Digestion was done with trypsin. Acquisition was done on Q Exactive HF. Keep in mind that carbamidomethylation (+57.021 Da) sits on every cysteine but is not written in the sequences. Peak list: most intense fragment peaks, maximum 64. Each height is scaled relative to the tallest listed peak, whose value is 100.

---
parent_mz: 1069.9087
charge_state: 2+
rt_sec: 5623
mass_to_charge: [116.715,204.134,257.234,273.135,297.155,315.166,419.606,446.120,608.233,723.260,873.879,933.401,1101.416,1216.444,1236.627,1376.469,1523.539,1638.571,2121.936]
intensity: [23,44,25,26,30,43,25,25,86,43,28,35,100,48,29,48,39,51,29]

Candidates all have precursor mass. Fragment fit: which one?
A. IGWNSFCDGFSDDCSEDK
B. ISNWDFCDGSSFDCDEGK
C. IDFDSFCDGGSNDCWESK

Choice B (ISNWDFCDGSSFDCDEGK).

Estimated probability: 0.99
Interpreted peaks: 204.134 is y2; 297.155 is b3-H2O; 315.166 is b3; 608.233 is y5; 723.260 is y6; 1101.416 is y10; 1216.444 is y11; 1376.469 is y12; 1523.539 is y13; 1638.571 is y14